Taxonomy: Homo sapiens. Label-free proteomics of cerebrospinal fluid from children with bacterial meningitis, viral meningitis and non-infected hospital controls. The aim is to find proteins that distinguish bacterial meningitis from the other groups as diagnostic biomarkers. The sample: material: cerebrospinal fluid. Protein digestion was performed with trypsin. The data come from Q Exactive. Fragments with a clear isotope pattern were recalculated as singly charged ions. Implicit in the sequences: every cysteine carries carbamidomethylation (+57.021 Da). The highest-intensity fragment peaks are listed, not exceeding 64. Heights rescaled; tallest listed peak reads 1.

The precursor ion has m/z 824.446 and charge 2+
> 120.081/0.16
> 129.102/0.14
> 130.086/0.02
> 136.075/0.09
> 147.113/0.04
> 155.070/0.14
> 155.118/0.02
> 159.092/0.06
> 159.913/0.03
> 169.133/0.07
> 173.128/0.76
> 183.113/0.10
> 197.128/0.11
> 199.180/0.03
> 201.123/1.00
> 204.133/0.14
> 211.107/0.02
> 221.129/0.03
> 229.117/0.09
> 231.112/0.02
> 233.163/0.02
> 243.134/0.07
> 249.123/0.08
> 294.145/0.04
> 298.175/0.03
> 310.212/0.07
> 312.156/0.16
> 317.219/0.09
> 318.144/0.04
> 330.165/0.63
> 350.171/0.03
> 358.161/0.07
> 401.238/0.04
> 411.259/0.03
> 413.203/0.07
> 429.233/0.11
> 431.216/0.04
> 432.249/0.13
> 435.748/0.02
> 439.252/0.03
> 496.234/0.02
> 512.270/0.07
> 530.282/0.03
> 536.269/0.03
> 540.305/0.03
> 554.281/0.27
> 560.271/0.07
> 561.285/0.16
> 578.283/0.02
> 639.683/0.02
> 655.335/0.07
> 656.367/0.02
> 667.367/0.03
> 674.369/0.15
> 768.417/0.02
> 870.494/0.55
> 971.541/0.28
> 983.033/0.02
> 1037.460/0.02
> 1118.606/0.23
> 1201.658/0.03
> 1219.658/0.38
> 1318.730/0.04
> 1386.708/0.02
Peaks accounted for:
201.123: b2
173.128: a2
330.165: b3
870.494: y8
1219.658: y11
971.541: y9
554.281: PVIED internal
1118.606: y10
312.156: b3-H2O
561.285: y5
120.081: imm F
674.369: y6
129.102: y1-H2O
204.133: y2
432.249: y4
429.233: b4
197.128: PV internal
183.113: b2-H2O
317.219: y3
229.117: EV internal
249.123: TF internal
169.133: PV-CO internal
310.212: PVI internal
243.134: LE internal
358.161: IED internal
512.270: b5-H2O
401.238: a4
147.113: y1
1318.730: y12
1201.658: y11-H2O
350.171: TFT internal
411.259: TPVI internal
221.129: TF-CO internal
298.175: TPV internal
439.252: PVIE internal
667.367: PVIEDI internal
530.282: b5
211.107: EV-H2O internal
130.086: y1-NH3
231.112: TF-H2O internal
656.367: y6-H2O
435.748: y8(2+)
Rank 1: SLEVTFTPVIEDIGK (confidence 99%)
Mods: none; Calculated monoisotopic mass: 1646.8767 Da; Intensity explained: 88%; Backbone bonds with an ion: 12 of 14; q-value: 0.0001; Protein: Vascular cell adhesion protein 1 (VCAM1, P19320); Residues: 177-191; Measured neutral mass: 1646.877 Da